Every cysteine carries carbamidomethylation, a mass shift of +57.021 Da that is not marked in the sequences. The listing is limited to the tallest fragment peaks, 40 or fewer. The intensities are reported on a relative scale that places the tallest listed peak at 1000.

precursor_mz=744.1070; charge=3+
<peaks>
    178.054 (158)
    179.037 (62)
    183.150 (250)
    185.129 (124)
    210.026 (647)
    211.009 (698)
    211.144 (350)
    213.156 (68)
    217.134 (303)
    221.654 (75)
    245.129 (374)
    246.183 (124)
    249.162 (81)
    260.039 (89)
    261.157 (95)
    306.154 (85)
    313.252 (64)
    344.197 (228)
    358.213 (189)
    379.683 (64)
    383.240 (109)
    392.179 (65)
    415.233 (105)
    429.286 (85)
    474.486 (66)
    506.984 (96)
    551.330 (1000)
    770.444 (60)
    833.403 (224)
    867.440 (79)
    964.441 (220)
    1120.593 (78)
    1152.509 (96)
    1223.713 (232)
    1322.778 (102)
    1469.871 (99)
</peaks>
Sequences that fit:
1. IPFVASVLKRPLATADPAHVK (fairly high)
Theoretical neutral mass: 2229.2998 Da
Protein match: Uncharacterized protein (LtaPh_1504100, A0A640KC04)
Order not fixed by the main ion series: I1-P2, V4-D16, P17-A18, V20-K21
Ions assigned:
183.150 → a2
211.144 → b2
246.183 → y2
306.154 → int PAH
344.197 → int PFV
358.213 → b3
383.240 → y3
415.233 → int PFVA
551.330 → y5

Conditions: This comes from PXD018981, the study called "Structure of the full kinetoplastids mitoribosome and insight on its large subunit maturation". Species listed for the study: Leishmania tarentolae and Trypanosoma cruzi cruzi. Cleaved with trypsin. The instrument was Q Exactive.